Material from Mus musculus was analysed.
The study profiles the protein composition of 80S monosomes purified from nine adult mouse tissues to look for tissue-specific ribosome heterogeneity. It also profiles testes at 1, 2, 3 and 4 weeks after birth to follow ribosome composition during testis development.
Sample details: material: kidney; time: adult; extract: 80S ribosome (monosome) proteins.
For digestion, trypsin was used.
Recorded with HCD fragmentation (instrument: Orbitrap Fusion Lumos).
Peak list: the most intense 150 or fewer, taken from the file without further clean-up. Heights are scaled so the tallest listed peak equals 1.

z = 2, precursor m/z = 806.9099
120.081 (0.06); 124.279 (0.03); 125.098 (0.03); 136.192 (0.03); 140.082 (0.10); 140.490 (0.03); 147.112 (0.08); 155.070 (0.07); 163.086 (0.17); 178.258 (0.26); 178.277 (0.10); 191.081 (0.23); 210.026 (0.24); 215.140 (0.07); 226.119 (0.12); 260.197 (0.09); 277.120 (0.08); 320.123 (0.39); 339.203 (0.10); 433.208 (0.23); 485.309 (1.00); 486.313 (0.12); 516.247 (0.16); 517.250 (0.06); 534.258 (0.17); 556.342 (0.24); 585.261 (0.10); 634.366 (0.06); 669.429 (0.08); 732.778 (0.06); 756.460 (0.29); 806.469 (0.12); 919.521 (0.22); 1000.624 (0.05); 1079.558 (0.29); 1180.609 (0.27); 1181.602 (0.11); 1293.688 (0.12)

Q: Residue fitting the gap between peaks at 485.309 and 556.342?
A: A gap of 71.033 fits alanine (A), residue mass 71.037.

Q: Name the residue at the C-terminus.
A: K = lysine.

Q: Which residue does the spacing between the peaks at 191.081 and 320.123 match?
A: The residue matching the gap of 129.042 is glutamate (E), residue mass 129.043.

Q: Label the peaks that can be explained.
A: 147.112 [y1 +K] | 260.197 [y2 +I] | 485.309 [y4 +PQ] | 556.342 [y5 +A] | 669.429 [y6 +L] | 756.460 [y7 +S] | 919.521 [y8 +Y] | 1079.558 [y9 +C(cam)] | 1180.609 [y10 +T] | 1293.688 [y11 +L] | 191.081 [b1 +(carb)-F] | 320.123 [b2 +E] | 433.208 [b3 +L] | 534.258 [b4 +T] | 516.247 [b4-H2O] | 163.086 [a1] | 215.140 [internal-LT] | 226.119 [internal-PQ] | 339.203 [internal-PQI] | 120.081 [Imm-F] | 486.313 [y4 iso1] | 517.250 [b4-H2O iso1]

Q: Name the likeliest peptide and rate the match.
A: (carb)-FELTC(cam)YSLAPQIK
Certainty: 0.90
Alternatives: none in contention

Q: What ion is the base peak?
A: m/z 485.309: y4, the last 4 residues (PQIK), charge 1+.

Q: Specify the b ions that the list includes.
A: b1, b2, b3 and b4.

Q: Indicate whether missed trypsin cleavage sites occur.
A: It has none.

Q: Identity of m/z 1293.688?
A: Ion: y11. m/z: 1293.688. Corresponds to the last 11 residues (LTCYSLAPQIK), charge 1+.